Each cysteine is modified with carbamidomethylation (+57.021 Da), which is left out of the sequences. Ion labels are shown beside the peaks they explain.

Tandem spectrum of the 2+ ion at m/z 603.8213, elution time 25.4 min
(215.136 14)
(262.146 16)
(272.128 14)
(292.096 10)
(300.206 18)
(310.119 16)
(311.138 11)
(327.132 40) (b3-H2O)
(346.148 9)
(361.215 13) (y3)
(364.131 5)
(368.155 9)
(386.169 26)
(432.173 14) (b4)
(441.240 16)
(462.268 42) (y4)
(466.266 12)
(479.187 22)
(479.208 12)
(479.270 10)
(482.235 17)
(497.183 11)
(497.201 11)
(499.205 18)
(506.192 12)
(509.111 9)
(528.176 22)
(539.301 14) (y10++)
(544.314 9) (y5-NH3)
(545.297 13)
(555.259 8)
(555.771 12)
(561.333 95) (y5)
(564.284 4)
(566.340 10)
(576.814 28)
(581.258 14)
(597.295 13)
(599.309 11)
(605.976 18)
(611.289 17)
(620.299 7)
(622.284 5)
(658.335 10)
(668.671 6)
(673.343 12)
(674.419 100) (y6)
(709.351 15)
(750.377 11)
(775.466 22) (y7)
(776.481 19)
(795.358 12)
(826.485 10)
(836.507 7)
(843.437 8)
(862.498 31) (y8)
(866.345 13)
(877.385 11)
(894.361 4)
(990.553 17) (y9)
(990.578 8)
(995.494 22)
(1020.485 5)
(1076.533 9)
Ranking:
- ESQSTIVTVSR (99%)
Chemical formula: C49H87N15O20
Precursor error: +2.4 ppm
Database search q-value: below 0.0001
Taxon: Flavobacterium johnsoniae
Residues the ladder does not order: V9-R11

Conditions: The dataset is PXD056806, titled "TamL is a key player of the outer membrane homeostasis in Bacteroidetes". This sample is of Flavobacterium johnsoniae origin. The study asks what the TamA-like lipoprotein TamL does in the Bacteroidota Flavobacterium johnsoniae, using an IPTG-controlled TamL depletion strain. Cells were grown with IPTG (TamL expressed) or without it (TamL depleted), and outer membrane fractions and outer membrane vesicles were compared by label-free proteomics, with lipidomics and pull-downs as further analyses. Experimental condition: medium: CYE medium. The sample was digested using trypsin. Source instrument: timsTOF Pro.